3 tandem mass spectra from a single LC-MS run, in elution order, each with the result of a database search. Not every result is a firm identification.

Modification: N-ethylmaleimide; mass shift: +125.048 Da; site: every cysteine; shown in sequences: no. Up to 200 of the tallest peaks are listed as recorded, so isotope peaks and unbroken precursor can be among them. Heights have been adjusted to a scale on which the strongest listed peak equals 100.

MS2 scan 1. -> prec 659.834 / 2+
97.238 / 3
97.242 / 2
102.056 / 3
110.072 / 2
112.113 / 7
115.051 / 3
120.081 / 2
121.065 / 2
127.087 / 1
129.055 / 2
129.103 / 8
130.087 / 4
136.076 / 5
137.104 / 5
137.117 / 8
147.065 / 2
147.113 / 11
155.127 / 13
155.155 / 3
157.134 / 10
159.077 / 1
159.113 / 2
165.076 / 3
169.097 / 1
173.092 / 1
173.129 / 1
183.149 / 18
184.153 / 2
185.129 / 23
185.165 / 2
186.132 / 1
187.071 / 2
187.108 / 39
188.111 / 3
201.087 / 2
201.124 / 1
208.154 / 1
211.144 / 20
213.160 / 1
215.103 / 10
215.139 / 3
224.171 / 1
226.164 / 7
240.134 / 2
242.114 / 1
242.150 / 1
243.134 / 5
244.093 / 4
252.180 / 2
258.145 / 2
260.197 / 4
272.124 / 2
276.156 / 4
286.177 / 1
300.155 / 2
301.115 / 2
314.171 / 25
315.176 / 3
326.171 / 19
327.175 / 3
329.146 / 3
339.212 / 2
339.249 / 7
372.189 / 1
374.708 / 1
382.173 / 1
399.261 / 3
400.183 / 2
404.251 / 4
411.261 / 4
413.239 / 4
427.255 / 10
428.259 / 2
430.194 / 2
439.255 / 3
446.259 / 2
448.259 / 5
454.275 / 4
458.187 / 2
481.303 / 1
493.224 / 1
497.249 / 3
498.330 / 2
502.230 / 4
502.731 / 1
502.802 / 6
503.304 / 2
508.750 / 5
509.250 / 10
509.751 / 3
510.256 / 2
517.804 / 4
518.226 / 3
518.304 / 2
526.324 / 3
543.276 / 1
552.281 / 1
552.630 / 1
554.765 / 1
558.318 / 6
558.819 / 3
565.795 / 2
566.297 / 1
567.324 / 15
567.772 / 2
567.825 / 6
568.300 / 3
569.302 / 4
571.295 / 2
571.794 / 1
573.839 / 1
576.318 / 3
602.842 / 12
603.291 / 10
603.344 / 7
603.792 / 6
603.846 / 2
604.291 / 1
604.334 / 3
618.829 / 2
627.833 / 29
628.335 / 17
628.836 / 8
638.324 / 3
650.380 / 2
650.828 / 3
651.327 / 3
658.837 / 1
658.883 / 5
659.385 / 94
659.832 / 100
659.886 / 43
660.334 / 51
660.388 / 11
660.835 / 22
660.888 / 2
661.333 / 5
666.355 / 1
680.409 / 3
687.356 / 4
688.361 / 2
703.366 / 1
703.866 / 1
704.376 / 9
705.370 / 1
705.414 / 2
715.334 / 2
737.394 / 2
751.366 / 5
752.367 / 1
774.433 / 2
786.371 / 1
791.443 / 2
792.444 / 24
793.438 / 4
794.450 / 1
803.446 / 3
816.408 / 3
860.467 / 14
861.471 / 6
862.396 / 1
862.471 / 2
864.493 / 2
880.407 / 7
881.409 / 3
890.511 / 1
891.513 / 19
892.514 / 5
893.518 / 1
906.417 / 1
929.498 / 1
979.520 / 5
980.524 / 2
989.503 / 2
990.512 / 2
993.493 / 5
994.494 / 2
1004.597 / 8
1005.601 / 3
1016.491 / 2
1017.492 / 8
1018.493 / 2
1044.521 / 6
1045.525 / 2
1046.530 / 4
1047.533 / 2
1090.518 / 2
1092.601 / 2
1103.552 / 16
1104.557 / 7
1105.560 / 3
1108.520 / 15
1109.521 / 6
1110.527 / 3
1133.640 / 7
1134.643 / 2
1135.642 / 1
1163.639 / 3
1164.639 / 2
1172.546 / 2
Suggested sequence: unidentified

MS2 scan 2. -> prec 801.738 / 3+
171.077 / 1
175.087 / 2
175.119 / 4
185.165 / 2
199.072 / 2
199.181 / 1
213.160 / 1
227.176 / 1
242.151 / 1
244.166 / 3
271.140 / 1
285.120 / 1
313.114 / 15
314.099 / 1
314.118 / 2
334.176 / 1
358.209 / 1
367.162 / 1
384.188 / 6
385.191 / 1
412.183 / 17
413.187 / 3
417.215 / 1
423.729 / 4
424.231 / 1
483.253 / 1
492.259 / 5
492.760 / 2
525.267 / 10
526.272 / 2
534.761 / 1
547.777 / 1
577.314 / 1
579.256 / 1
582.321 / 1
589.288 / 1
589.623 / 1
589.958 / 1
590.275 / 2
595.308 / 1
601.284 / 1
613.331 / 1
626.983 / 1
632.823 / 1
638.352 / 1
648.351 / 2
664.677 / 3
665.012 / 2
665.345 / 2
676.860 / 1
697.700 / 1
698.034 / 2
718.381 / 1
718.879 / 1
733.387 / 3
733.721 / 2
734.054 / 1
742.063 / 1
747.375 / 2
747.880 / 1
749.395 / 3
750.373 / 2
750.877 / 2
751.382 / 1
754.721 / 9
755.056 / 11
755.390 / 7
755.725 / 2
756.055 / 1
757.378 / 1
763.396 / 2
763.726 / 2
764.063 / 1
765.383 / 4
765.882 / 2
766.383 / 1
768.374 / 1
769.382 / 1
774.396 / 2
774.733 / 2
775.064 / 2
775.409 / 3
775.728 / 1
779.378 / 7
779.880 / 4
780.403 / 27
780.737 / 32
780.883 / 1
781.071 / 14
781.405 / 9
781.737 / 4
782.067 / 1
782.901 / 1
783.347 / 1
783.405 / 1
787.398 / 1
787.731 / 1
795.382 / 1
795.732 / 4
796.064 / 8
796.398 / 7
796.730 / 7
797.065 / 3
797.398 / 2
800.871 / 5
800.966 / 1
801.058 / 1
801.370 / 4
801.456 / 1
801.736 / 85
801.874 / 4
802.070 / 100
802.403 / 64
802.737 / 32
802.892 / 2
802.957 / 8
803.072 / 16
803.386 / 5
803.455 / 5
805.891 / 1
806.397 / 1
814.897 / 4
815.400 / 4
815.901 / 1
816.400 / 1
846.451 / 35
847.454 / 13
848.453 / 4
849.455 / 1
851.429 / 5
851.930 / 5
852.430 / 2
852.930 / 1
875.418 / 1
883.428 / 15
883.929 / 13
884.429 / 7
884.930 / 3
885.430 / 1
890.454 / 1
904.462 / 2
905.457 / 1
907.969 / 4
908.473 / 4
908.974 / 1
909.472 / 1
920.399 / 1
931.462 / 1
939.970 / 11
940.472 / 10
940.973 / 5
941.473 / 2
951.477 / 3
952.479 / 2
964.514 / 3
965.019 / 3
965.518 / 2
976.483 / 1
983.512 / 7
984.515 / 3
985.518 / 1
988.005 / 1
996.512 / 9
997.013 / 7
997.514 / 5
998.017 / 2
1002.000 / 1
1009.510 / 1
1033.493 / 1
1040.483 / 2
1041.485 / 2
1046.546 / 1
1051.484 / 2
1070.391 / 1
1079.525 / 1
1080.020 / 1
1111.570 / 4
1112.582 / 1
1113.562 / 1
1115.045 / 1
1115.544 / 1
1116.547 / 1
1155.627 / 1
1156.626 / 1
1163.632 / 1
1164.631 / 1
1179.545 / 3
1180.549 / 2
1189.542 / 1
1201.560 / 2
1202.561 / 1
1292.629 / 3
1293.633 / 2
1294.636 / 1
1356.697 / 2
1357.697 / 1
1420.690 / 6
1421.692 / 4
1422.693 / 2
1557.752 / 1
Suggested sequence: (+26.02)-DGNVLLHEM(+15.99)QIQHPTASMIAR [medium]
Peak labels:
a2	171.077
y1	175.119
internal-VL-CO	185.165
b2	199.072
internal-LL-CO	199.181
internal-VL	213.160
internal-LL	227.176
internal-QI	242.151
internal-GNV	271.140
a3	285.120
b3	313.114
b3 13C	314.118
a4	384.188
a4 13C	385.191
b4	412.183
b4 13C	413.187
y8^2+	423.729
y8^2+ 13C	424.231
y9-H2O^2+	483.253
y9^2+	492.259
y9^2+ 13C	492.760
b5	525.267
b5 13C	526.272
y10-NH3^2+	547.777
y5	577.314
b10^2+	590.275
b6	638.352
y6	648.351
y12^2+	676.860
y18^3+	697.700
y18^3+ 13C	698.034
y13-CH4SO^2+	718.381
y13-CH4SO^2+ 13C	718.879
y7	749.395
y13^2+	750.373
y13^2+ 13C	750.877
y13^2+ 13C2	751.382
y20^3+	754.721
y20^3+ 13C	755.056
y20^3+ 13C2	755.390
y20^3+ 13C3	755.725
b7	775.409
b13^2+	779.378
b13^2+ 13C	779.880
p-CH4SO^3+	780.403
p-CH4SO^3+ 13C	780.737
p-CH4SO^3+ 13C2	781.071
p-CH4SO^3+ 13C3	781.405
y14-CH4SO^2+	782.901
y14-CH4SO^2+ 13C	783.405
p-H2O^3+	795.732
p-NH3^3+	796.064
p-NH3^3+ 13C	796.398
p-NH3^3+ 13C2	796.730
p-NH3^3+ 13C3	797.065
p^3+	801.736
p^3+ 13C	802.070
p^3+ 13C2	802.403
p^3+ 13C3	802.737
y14-H2O^2+	805.891
y14-H2O^2+ 13C	806.397
y14^2+	814.897
y14^2+ 13C	815.400
y14^2+ 13C2	815.901
y14^2+ 13C3	816.400
y8	846.451
y8 13C	847.454
y8 13C2	848.453
y8 13C3	849.455
y15-CH4SO^2+	851.429
y15-CH4SO^2+ 13C	851.930
y15-CH4SO^2+ 13C2	852.430
y15-CH4SO^2+ 13C3	852.930
y15^2+	883.428
y15^2+ 13C	883.929
y15^2+ 13C2	884.429
y15^2+ 13C3	884.930
y16-CH4SO^2+	907.969
y16-CH4SO^2+ 13C	908.473
y16-CH4SO^2+ 13C2	908.974
y16-CH4SO^2+ 13C3	909.472
y16-NH3^2+	931.462
y16^2+	939.970
y16^2+ 13C	940.472
y16^2+ 13C2	940.973
y16^2+ 13C3	941.473
y17-CH4SO^2+	964.514
y17-CH4SO^2+ 13C	965.019
y17-CH4SO^2+ 13C2	965.518
y9	983.512
y9 13C	984.515
y9 13C2	985.518
y17-NH3^2+	988.005
y17^2+	996.512
y17^2+ 13C	997.013
y17^2+ 13C2	997.514
y17^2+ 13C3	998.017
b9	1051.484
b19^2+	1079.525
b19^2+ 13C	1080.020
y10	1111.570
y10 13C	1112.582
b20^2+	1115.045
b10-CH4SO	1115.544
b10-CH4SO 13C	1116.547
b10	1179.545
b10 13C	1180.549
b11	1292.629
b11 13C	1293.633
b11 13C2	1294.636
b12-CH4SO	1356.697
b12-CH4SO 13C	1357.697
b12	1420.690
b12 13C	1421.692
b12 13C2	1422.693
b13	1557.752

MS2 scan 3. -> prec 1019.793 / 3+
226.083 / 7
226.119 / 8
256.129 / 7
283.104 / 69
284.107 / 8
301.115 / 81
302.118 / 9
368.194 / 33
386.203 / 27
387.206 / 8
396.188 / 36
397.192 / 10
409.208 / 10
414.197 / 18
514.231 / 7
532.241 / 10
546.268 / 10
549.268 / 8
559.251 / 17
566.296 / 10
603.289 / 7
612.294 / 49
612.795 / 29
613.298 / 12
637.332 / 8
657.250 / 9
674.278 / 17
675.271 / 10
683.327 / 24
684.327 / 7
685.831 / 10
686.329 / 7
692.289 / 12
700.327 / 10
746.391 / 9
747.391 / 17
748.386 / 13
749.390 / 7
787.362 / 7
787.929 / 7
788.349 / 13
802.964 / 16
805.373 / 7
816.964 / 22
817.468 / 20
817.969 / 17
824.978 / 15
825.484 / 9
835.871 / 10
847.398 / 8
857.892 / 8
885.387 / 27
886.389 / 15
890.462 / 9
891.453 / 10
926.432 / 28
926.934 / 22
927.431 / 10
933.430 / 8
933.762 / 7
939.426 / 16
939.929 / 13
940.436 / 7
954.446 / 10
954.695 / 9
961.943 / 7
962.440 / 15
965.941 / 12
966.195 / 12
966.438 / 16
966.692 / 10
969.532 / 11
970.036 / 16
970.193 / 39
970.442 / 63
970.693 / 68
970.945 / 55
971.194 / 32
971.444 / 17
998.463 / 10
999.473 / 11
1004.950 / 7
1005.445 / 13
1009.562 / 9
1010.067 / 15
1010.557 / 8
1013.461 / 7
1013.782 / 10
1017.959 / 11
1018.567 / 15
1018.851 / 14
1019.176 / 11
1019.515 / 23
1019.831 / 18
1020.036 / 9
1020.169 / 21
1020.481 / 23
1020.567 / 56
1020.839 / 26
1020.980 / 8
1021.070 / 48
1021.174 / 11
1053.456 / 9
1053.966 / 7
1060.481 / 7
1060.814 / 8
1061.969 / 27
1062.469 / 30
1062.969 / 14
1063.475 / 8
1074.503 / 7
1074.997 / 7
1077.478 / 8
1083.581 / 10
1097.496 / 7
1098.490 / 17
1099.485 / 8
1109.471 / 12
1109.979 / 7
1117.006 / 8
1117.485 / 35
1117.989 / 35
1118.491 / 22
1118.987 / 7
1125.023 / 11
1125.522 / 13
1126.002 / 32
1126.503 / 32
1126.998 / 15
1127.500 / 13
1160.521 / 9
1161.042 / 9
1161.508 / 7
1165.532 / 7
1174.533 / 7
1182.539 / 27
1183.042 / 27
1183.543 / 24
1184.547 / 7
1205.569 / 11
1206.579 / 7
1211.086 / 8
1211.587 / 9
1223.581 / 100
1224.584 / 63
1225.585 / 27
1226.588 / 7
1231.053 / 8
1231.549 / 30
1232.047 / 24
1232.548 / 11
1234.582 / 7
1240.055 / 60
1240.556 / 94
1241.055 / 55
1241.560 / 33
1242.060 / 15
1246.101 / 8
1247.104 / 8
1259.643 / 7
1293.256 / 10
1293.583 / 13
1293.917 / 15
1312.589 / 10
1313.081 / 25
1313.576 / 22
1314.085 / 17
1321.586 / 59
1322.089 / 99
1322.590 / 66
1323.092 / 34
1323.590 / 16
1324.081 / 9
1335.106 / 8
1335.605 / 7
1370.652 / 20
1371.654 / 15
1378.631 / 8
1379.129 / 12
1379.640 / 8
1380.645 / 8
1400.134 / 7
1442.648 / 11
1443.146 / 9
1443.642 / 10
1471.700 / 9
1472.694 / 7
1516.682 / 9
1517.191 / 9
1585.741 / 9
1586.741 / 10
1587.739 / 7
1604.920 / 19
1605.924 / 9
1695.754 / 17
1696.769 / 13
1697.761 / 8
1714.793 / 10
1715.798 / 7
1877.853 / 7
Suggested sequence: EGNLYDIQNMYENTFPQISDHHFDK as its M+2 isotope [high]
Molecular formula: C135H191N35O45S | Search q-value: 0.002
Peak labels:
internal-PQ	226.119
b3-H2O	283.104
b3-H2O 13C	284.107
b3	301.115
b3 13C	302.118
a4	386.203
a4 13C	387.206
b4-H2O	396.188
b4-H2O 13C	397.192
y3	409.208
b4	414.197
y4	546.268
b5-H2O	559.251
y10-H2O^2+	603.289
y10^2+	612.294
y10^2+ 13C	612.795
y10^2+ 13C2	613.298
b6-H2O	674.278
y5	683.327
y5 13C	684.327
y11^2+	685.831
y11^2+ 13C	686.329
b6	692.289
b7-H2O	787.362
b7-NH3	788.349
b7	805.373
y14^2+	857.892
y7	885.387
y7 13C	886.389
b8	933.430
y15^2+	939.426
y15^2+ 13C	939.929
y15^2+ 13C2	940.436
y8	998.463
y8 13C	999.473
y16^2+	1004.950
y16^2+ 13C	1005.445
y17-NH3^2+	1053.456
y17-NH3^2+ 13C	1053.966
y17^2+	1061.969
y17^2+ 13C	1062.469
y17^2+ 13C2	1062.969
y17^2+ 13C3	1063.475
y18-NH3^2+	1117.485
y18-NH3^2+ 13C	1117.989
y18-NH3^2+ 13C2	1118.491
y18-NH3^2+ 13C3	1118.987
y18^2+	1126.002
y18^2+ 13C	1126.503
y18^2+ 13C2	1126.998
y18^2+ 13C3	1127.500
y19^2+	1182.539
y19^2+ 13C	1183.042
y19^2+ 13C2	1183.543
y10-H2O	1205.569
y10-H2O 13C	1206.579
y10	1223.581
y10 13C	1224.584
y10 13C2	1225.585
y10 13C3	1226.588
y20-H2O^2+	1231.053
y20-NH3^2+	1231.549
y20-NH3^2+ 13C	1232.047
y20-NH3^2+ 13C2	1232.548
y20^2+	1240.055
y20^2+ 13C	1240.556
y20^2+ 13C2	1241.055
y20^2+ 13C3	1241.560
y21-H2O^2+	1312.589
y21-NH3^2+	1313.081
y21-NH3^2+ 13C	1313.576
y21-NH3^2+ 13C2	1314.085
y21^2+	1321.586
y21^2+ 13C	1322.089
y21^2+ 13C2	1322.590
y21^2+ 13C3	1323.092
y11	1370.652
y11 13C	1371.654
y12	1471.700
y12 13C	1472.694
y13	1585.741
y13 13C	1586.741
y13 13C2	1587.739
y14	1714.793
y14 13C	1715.798
y15	1877.853

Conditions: Taxonomy: Drosophila melanogaster. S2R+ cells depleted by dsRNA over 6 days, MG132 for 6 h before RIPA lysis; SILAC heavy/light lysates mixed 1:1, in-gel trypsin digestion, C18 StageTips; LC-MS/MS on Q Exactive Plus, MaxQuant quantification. Proteolysis: trypsin. Spectra from Q Exactive Plus, fragmentation method HCD.